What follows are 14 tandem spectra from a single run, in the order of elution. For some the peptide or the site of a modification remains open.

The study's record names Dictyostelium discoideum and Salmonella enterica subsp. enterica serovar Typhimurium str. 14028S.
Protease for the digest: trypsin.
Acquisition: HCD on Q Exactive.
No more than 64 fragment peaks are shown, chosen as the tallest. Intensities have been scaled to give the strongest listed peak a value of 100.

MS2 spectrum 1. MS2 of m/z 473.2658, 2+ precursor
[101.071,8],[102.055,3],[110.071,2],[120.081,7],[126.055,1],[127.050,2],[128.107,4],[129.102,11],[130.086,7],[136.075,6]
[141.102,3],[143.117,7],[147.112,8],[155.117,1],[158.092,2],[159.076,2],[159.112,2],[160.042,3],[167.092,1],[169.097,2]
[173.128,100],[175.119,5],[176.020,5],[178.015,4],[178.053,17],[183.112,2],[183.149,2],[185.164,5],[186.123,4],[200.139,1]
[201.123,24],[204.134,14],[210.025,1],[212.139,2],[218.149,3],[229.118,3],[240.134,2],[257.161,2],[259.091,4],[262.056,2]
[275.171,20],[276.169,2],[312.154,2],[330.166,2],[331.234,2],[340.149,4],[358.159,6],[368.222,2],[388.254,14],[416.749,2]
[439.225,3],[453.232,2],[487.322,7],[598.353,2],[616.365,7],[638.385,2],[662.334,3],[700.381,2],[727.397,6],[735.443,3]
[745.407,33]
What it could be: no confident match

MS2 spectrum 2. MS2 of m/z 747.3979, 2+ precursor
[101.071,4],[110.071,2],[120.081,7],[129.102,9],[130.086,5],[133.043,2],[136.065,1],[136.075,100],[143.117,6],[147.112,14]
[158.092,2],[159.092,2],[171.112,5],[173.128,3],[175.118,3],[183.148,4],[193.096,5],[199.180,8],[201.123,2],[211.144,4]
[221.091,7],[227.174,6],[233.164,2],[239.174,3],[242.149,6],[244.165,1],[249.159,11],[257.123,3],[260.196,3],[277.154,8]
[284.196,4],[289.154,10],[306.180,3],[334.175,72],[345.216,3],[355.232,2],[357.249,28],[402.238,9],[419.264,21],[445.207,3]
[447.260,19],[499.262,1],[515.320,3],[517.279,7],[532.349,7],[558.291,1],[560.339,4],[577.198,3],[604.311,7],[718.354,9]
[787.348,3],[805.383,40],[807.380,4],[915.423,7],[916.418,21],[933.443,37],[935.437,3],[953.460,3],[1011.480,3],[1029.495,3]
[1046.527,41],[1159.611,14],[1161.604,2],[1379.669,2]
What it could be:
- LGYLLQSNSC[+57.0215]PLK with an M+1 precursor	firm, 99%
Chemical formula: C66H109N17O20S
Matched intensity: 85%
Stretches of unproven order: L1-G2
Annotation: 101.071 imm(Q), 129.102 y1-H2O, 130.086 y1-NH3, 133.043 imm(C(cam)), 136.075 imm(Y), 143.117 a2, 147.112 y1, 171.112 b2, 183.148 internal-PL-CO, 193.096 internal-GY-CO, 199.180 internal-LL-CO, 211.144 internal-PL, 221.091 internal-GY, 227.174 internal-LL, 242.149 internal-LQ, 249.159 internal-YL-CO, 260.196 y2, 277.154 internal-YL, 306.180 a3, 334.175 b3, 355.232 internal-LLQ, 357.249 y3, 419.264 a4, 447.260 b4, 517.279 y4, 532.349 a5, 560.339 b5, 604.311 y5, 718.354 y6, 805.383 y7, 916.418 y8-NH3, 933.443 y8, 1029.495 y9-NH3, 1046.527 y9, 1159.611 y10

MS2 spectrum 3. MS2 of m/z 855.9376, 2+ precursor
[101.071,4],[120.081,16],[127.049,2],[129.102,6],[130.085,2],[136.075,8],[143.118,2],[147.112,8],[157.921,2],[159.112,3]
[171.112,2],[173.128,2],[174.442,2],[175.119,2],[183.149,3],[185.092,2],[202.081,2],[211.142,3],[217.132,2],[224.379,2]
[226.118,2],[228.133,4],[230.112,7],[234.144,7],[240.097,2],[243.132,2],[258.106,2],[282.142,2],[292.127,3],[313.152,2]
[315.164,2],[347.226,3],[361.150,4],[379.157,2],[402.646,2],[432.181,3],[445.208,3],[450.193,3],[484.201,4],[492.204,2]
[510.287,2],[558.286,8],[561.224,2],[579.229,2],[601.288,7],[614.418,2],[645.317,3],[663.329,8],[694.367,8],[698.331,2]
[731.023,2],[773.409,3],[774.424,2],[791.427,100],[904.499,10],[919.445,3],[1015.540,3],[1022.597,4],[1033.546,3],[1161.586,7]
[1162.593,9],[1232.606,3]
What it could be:
- VSGSFAEQLPPSYLSK with an M+1 precursor	fair, 65%
- VSGSFAEQ[+0.9840]LPPSYLSK	speculative, 20%
The 1 Da shift has two readings: isotope or deamidation.
Annotation for the leading candidate: 101.071 imm(Q), 120.081 imm(F), 129.102 y1-H2O, 130.085 y1-NH3, 136.075 imm(Y), 147.112 y1, 159.112 a2, 183.149 internal-LP-CO, 185.092 internal-PS, 211.142 internal-LP, 226.118 b3-H2O, 230.112 internal-EQ-CO, 234.144 y2, 240.097 internal-EQ-H2O, 258.106 internal-EQ, 282.142 internal-PPS, 292.127 internal-GSF, 313.152 b4-H2O, 347.226 y3, 379.157 internal-SGSF, 445.208 internal-PPSY, 510.287 y4, 558.286 internal-PPSYL, 645.317 internal-PPSYLS, 694.367 y6, 773.409 y7-H2O, 791.427 y7, 904.499 y8, 919.445 b9, 1015.540 y9-NH3, 1161.586 y10, 1162.593 y10 isotope

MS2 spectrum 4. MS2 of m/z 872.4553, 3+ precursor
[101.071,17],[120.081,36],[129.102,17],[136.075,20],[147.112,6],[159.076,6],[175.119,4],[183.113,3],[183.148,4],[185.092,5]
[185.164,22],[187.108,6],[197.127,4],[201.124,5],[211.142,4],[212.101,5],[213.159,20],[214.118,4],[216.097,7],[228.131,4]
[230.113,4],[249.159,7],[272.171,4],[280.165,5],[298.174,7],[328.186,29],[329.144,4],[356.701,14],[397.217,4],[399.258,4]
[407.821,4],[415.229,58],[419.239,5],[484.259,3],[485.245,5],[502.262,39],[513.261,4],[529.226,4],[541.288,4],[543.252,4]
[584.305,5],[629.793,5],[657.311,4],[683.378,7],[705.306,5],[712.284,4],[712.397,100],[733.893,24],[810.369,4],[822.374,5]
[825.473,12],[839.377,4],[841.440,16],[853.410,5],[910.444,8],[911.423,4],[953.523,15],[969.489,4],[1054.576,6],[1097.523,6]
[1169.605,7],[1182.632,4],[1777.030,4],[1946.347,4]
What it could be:
- VIDVNSNNLQFTSQTGAIPISPGNK with an M+1 precursor	firm, 99%
Chemical formula: C113H184N32O39
Matched intensity: 72%
Stretches of unproven order: V1-I2, V4-N5, S6-L9, Q10-S13, G16-A17, P19-I20, P22-N24
Annotation: 101.071 imm(Q), 120.081 imm(F), 129.102 y1-H2O, 147.112 y1, 159.076 internal-TG, 183.113 internal-IS-H2O, 183.148 internal-IP-CO, 185.092 internal-SP, 185.164 a2, 201.124 internal-IS, 211.142 internal-IP, 212.101 internal-QT-H2O, 213.159 b2, 214.118 internal-VN, 216.097 internal-SQ, 228.131 internal-NL, 230.113 internal-QT, 280.165 internal-PIS-H2O, 298.174 internal-PIS, 328.186 b3, 329.144 internal-DVN, 356.701 y7++, 397.217 y4-H2O, 415.229 y4, 484.259 y5-H2O, 485.245 y5-NH3, 502.262 y5, 541.288 b5, 712.397 y7, 825.473 y8, 839.377 b8-NH3, 953.523 y10, 969.489 b9, 1054.576 y11, 1182.632 y12

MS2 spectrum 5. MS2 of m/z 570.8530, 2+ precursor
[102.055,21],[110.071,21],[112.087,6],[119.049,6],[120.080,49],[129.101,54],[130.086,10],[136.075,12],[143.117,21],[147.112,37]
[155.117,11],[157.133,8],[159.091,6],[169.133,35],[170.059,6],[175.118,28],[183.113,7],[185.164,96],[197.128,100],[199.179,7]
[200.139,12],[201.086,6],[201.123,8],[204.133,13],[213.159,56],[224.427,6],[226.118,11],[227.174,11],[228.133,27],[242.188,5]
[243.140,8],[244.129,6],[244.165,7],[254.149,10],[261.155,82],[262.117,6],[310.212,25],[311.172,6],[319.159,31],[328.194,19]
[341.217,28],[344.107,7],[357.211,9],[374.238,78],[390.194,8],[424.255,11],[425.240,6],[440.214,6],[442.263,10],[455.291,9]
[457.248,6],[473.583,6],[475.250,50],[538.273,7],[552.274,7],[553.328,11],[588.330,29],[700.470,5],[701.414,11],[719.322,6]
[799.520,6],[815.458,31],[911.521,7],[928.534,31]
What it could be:
- VLLNLLGVD[+57.0215]K	fair, 75%
- other	speculative, 25%
Annotation: 129.101 y1-H2O, 130.086 y1-NH3, 147.112 y1, 185.164 a2, 213.159 b2, 319.159 y2, 341.217 internal-LLN, 475.250 y4, 588.330 y5, 701.414 y6, 815.458 y7, 911.521 y8-NH3, 928.534 y8

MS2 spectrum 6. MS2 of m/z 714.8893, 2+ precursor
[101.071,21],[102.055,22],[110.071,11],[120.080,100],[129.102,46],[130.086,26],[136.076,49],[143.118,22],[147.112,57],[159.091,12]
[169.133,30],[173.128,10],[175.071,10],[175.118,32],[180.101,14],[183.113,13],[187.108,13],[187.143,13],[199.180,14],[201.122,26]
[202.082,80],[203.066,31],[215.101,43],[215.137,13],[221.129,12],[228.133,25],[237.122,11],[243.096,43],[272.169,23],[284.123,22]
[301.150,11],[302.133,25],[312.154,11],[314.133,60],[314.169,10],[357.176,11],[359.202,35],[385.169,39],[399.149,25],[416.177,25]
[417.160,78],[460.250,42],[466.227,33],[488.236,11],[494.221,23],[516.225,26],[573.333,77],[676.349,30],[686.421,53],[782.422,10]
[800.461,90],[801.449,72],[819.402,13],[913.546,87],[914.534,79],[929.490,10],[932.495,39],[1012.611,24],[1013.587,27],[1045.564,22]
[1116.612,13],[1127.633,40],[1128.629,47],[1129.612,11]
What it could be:
- SN[+0.9840]VDVINIITSPR	good, 95%
Chemical formula: C61H105N17O22
Mass error: +1.4 ppm
Matched intensity: 38%
Stretches of unproven order: S1-N2
Annotation: 175.071 a2, 175.118 y1, 203.066 b2, 272.169 y2, 284.123 b3-H2O, 302.133 b3, 314.169 internal-VDV, 359.202 y3, 399.149 b4-H2O, 417.160 b4, 460.250 y4, 488.236 a5, 516.225 b5, 573.333 y5, 686.421 y6, 800.461 y7, 913.546 y8, 1012.611 y9, 1127.633 y10, 1128.629 y10 isotope

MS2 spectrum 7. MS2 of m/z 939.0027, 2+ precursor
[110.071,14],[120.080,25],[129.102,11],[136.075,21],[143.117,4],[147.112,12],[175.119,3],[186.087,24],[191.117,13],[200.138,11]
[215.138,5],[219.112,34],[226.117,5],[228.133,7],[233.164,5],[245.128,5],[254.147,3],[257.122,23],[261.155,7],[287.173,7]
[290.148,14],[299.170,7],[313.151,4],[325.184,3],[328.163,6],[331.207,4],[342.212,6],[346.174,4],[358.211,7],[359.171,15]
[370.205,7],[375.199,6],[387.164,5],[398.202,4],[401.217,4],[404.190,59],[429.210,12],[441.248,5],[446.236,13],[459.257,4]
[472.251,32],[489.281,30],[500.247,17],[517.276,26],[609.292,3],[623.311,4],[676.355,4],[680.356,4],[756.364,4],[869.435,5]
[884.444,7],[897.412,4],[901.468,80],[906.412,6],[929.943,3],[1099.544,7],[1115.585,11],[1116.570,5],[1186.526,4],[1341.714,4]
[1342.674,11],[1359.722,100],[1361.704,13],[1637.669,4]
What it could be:
- FAANIPFTLPQSNTINK with an M+1 precursor	firm, 99%
Chemical formula: C86H134N22O25
Matched intensity: 78%
Stretches of unproven order: F1-A2, P6-F7, T8-L9, P10-Q11, S12-I15
Annotation: 120.080 imm(F), 129.102 y1-H2O, 147.112 y1, 186.087 internal-AN, 191.117 a2, 200.138 internal-NI-CO, 215.138 internal-TL, 219.112 b2, 226.117 internal-PQ, 228.133 internal-NI, 245.128 internal-PF, 257.122 internal-AAN, 261.155 y2, 290.148 b3, 299.170 internal-ANI, 313.151 internal-PQS, 325.184 internal-NIP, 328.163 internal-PFT-H2O, 346.174 internal-PFT, 358.211 internal-IPF, 370.205 internal-AANI, 387.164 b4-NH3, 404.190 b4, 459.257 internal-IPFT, 472.251 internal-NIPF, 489.281 a5, 500.247 b5-NH3, 517.276 b5, 623.311 y11-NH3++, 676.355 y6, 680.356 y12++, 884.444 y8-NH3, 901.468 y8, 1115.585 y10, 1341.714 y12-H2O, 1342.674 y12-NH3, 1359.722 y12

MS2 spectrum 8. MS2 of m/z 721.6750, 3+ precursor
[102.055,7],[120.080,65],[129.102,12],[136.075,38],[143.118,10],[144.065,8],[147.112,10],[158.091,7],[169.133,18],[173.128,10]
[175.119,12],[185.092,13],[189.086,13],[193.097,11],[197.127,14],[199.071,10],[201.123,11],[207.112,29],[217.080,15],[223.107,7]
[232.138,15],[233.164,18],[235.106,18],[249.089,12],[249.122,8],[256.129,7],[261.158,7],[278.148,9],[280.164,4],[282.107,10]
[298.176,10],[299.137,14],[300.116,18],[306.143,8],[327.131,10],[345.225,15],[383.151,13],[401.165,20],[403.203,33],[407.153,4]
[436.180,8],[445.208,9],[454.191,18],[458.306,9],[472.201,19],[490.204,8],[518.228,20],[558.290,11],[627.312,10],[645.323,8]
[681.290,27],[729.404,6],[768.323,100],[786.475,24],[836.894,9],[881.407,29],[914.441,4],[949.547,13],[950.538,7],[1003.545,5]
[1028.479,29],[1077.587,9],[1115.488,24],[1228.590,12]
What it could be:
- DTTTAPVTM[+15.9949]LSFISYDNGGR with an M+1 precursor	firm, 99%
Chemical formula: C92H144N24O34S
Matched intensity: 68%
Stretches of unproven order: D1-T2, T3-A5, P6-M9, L10-S11, N17-G18
Annotation: 120.080 imm(F), 136.075 imm(Y), 158.091 y1-NH3, 169.133 internal-PV-CO, 173.128 internal-VT-CO, 175.119 y1, 189.086 a2, 197.127 internal-PV, 199.071 b2-H2O, 201.123 internal-VT, 207.112 internal-SF-CO, 217.080 b2, 232.138 y2, 233.164 internal-FI-CO, 235.106 internal-SF, 249.089 internal-TM[+15.9949], 261.158 internal-FI, 280.164 internal-PVT-H2O, 298.176 internal-PVT, 300.116 b3-H2O, 401.165 b4-H2O, 403.203 y4, 445.208 internal-PVTM[+15.9949], 472.201 b5-H2O, 490.204 b5, 518.228 y5, 558.290 internal-PVTM[+15.9949]L, 645.323 internal-PVTM[+15.9949]LS, 681.290 y6, 768.323 y7, 836.894 y15++, 881.407 y8, 1028.479 y9, 1228.590 y11

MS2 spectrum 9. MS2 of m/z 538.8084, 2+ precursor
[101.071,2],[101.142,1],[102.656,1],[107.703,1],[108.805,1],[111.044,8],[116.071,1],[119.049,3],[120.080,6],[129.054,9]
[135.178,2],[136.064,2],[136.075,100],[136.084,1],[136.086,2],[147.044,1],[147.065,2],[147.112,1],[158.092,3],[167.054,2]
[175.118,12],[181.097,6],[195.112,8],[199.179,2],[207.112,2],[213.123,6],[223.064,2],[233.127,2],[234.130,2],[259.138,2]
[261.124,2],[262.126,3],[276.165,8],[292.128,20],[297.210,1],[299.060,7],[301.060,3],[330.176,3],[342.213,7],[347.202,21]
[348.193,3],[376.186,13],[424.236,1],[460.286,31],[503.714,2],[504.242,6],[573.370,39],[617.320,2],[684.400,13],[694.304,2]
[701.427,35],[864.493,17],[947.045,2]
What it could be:
- [+27.9949]-IAYQLLATR	good, 90%
Chemical formula: C49H81N13O14
Mass error: -0.3 ppm
Matched intensity: 80%
Stretches of unproven order: I1-A2
Annotation: 101.071 imm(Q), 136.075 imm(Y), 158.092 y1-NH3, 175.118 y1, 195.112 b2-H2O, 213.123 b2, 259.138 y2-NH3, 276.165 y2, 292.128 internal-YQ, 330.176 y3-NH3, 342.213 y6-H2O++, 347.202 y3, 348.193 a3, 376.186 b3, 424.236 y7-NH3++, 460.286 y4, 504.242 b4, 573.370 y5, 684.400 y6-NH3, 701.427 y6, 864.493 y7

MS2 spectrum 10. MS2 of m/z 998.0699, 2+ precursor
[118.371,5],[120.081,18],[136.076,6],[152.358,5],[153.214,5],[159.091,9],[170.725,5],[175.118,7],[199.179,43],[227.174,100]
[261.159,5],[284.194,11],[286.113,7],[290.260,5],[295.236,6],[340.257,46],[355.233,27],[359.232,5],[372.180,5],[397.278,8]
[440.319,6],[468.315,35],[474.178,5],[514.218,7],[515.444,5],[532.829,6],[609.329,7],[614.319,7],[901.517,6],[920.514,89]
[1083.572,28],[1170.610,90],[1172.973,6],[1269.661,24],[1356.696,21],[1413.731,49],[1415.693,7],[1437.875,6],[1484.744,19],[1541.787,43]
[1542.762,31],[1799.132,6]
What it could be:
- ILILGAGSVSYPTISYLAR with an M+1 precursor	firm, 99%
Chemical formula: C93H152N22O26
Matched intensity: 69%
Stretches of unproven order: G5-A6, S8-V9, P12-I14, S15-A18
Annotation: 136.076 imm(Y), 175.118 y1, 199.179 a2, 227.174 b2, 284.194 internal-ILG, 340.257 b3, 355.233 internal-ILGA, 397.278 internal-LILG, 609.329 y5, 920.514 y8, 1083.572 y9, 1170.610 y10, 1356.696 y12, 1413.731 y13, 1541.787 y15

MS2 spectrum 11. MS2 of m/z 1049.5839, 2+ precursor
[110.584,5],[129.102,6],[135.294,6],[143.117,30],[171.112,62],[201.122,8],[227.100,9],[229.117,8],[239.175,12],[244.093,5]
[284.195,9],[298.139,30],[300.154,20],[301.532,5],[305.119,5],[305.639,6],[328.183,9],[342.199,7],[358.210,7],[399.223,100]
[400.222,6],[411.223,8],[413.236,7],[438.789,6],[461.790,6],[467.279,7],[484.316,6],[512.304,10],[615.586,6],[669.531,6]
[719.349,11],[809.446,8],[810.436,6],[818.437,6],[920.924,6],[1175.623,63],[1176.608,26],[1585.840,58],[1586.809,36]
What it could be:
- AVLDIPEALPFLVTEENVK with an M+1 precursor	good, 90%
Chemical formula: C97H157N21O30
Matched intensity: 71%
Stretches of unproven order: A1-V2, P6-A8, P10-L12, T14-K19
Annotation: 129.102 y1-H2O, 143.117 a2, 171.112 b2, 201.122 internal-VT, 227.100 internal-PE, 229.117 internal-LD, 244.093 internal-EN, 284.195 b3, 298.139 internal-PEA, 328.183 internal-VLD, 342.199 internal-LDI, 358.210 internal-LPF, 399.223 b4, 411.223 internal-IPEA, 512.304 b5, 719.349 y6, 809.446 b8, 818.437 y7, 1175.623 y10, 1585.840 y14

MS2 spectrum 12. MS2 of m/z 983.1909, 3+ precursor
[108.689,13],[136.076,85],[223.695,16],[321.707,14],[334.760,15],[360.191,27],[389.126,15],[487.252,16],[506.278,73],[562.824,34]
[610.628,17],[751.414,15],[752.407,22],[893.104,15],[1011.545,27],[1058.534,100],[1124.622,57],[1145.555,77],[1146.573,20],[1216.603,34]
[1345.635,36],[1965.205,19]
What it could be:
- TPLISPAM[+15.9949]ALLYLTVEASPLNSEEITR with an M+2 precursor	tentative, 60%
- other	tentative, 40%
Annotation: 136.076 imm(Y), 1011.545 b10, 1058.534 y9, 1124.622 b11, 1145.555 y10, 1216.603 y11, 1345.635 y12

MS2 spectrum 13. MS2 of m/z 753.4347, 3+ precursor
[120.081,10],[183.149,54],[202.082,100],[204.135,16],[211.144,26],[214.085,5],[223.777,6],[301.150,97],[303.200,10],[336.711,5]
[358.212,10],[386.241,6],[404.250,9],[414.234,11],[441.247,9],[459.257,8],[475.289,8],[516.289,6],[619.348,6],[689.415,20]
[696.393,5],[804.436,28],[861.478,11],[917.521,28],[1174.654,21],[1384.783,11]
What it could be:
- SNVLPIFTPISGIIDTIATVGK with an M+2 precursor	firm, 99%
Chemical formula: C104H174N24O31
Matched intensity: 90%
Stretches of unproven order: S1-N2, P5-T8, P9-I10, S11-I13, T16-I17, G21-K22
Annotation: 120.081 imm(F), 183.149 internal-LP-CO, 202.082 b2, 204.135 y2, 211.144 internal-LP, 301.150 b3, 303.200 y3, 358.212 internal-PIF, 386.241 y4-H2O, 404.250 y4, 414.234 b4, 459.257 internal-PIFT, 475.289 y5, 689.415 y7, 804.436 y8, 917.521 y9, 1174.654 y12, 1384.783 y14

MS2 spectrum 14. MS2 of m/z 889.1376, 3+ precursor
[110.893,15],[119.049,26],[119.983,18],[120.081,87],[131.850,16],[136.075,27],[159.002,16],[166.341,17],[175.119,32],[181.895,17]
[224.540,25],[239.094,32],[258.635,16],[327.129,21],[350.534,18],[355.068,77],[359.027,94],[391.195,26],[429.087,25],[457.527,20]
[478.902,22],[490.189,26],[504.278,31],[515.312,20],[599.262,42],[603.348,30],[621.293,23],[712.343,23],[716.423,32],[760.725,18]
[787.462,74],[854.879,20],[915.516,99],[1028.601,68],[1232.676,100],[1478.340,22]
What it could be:
- ESGAYLPGVSEEIVGFIQALVLTDR with an M+2 precursor	good, 90%
Chemical formula: C120H191N29O39
Matched intensity: 56%
Stretches of unproven order: E1-L6, P7-V14, G15-F16, T23-D24
Annotation: 120.081 imm(F), 136.075 imm(Y), 175.119 y1, 327.129 b4-H2O, 391.195 y3, 490.189 b5-H2O, 504.278 y4, 599.262 internal-PGVSEE, 603.348 y5, 621.293 b6, 716.423 y6, 787.462 y7, 915.516 y8, 1028.601 y9, 1232.676 y11